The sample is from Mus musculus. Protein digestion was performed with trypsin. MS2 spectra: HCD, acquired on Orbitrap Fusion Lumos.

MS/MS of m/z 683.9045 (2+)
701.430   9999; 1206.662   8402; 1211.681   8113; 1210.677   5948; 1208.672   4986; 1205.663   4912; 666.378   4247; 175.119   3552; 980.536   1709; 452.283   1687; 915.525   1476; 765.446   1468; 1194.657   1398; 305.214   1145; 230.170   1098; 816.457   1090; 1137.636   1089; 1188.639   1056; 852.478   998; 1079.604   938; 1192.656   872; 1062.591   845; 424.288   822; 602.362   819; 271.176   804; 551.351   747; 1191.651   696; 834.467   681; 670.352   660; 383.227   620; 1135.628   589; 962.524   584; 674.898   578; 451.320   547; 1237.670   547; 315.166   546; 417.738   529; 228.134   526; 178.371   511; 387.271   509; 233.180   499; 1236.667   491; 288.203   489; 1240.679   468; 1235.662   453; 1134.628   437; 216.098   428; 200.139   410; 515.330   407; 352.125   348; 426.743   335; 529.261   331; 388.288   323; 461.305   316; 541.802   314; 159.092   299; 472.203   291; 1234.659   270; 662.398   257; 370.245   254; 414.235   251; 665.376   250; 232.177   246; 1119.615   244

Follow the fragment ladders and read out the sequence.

From precursor m/z 683.9045 and charge 2+, the neutral mass comes to 1365.794 Da.

y-ion series, C-terminus onward, starting at 19.018 (water plus a proton):
y1 175.119: +156.101 = R
y2 288.203: +113.084 = L/I
y3 387.271: +99.068 = V
y4 515.330: +128.059 = Q
y5 602.362: +87.032 = S
y6 701.430: +99.068 = V
y7 816.457: +115.027 = D
y8 915.525: +99.068 = V
Going from the last y ion to the whole peptide (MH+): 451.28 = F with the terminal +304.21

b ladder from the N-terminus, baseline proton = 1.007:
b1 452.283: +451.276 = F with the terminal +304.21
b2 551.351: +99.068 = V
b3 666.378: +115.027 = D
b4 765.446: +99.068 = V
b5 852.478: +87.032 = S
b6 980.536: +128.058 = Q
b7 1079.604: +99.068 = V
From the last b ion up to MH+ less water: 269.19 = possibly L/I + R

The spectrum is assigned to [+304.2071]-FVDVSQVIR, calculated mass 1365.794 Da. Caveat: nothing in these steps tells L from I.

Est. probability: 0.99
Peak identities:
y1 175.119
y2 288.203
y3 387.271
y4 515.330
y5 602.362
y6 701.430
y7 816.457
y8 915.525
b1 452.283
b2 551.351
b3 666.378
b4 765.446
b5 852.478
b6 980.536
b7 1079.604
y2-NH3 271.176
y3-NH3 370.245
b5-H2O 834.467
b6-H2O 962.524
a1 424.288
p-H2O++ 674.898
int. QV-CO 200.139
int. SQ 216.098
int. QV 228.134
int. VSQ 315.166
int. VSQV 414.235
cleaved tag 305.214